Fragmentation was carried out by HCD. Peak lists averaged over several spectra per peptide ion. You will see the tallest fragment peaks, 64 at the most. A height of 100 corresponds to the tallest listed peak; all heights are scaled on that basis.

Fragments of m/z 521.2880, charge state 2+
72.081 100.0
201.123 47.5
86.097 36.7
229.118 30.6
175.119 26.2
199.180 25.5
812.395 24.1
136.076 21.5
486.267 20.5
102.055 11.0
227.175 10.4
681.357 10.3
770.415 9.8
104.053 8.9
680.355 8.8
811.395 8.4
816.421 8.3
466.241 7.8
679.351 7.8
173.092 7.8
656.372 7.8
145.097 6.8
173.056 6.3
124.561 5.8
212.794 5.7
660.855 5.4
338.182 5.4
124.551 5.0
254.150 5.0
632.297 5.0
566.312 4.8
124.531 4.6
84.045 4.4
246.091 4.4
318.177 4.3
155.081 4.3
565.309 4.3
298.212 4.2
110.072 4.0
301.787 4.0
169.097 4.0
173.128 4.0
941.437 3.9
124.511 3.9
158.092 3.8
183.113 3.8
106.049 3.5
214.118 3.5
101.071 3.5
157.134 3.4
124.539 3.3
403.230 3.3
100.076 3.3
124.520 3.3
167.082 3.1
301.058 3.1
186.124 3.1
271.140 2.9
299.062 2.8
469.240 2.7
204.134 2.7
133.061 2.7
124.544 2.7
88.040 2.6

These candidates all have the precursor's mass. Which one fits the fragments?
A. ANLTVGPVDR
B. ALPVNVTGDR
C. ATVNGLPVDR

C, i.e. ATVNGLPVDR. Matched fragment ions of the b and y series: 2 for A, 1 for B and 5 for C.

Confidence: very strong
Peak annotations:
72.08 Imm-V
86.10 Imm-L/I
88.04 Imm-D
145.10 a2
155.08 b2-H2O
158.09 y1-NH3
173.09 b2
175.12 y1
254.15 b3-H2O
271.14 int(VNG)
469.24 y4-NH3
486.27 y4
656.37 y6
770.42 y7